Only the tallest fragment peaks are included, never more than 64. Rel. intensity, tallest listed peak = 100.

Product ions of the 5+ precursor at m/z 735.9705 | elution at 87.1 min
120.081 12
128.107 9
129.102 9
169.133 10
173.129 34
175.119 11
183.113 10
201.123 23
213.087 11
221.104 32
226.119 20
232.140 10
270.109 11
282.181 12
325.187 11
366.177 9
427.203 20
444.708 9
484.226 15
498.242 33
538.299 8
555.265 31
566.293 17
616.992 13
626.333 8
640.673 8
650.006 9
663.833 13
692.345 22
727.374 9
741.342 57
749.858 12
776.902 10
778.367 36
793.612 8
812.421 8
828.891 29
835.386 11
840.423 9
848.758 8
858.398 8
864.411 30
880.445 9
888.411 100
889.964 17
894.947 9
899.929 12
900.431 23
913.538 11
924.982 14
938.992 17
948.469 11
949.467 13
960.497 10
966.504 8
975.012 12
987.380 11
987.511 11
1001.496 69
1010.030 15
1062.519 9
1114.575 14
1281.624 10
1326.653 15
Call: unassigned
Observed mass: 3674.816 Da

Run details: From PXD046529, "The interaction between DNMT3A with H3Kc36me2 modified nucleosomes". Derived from Homo sapiens. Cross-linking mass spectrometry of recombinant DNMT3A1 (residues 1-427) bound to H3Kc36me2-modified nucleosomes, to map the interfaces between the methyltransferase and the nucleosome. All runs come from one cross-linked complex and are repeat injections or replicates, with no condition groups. Sample conditions: material: recombinant DNMT3A1 (1-427) in complex with H3Kc36me2 nucleosomes; treatment: EDC/sulfo-NHS cross-linking; extract: gel bands above DNMT3A1 1-427, tryptic digest. Enzyme used for proteolysis: trypsin. Analysis was carried out on Orbitrap Fusion Lumos.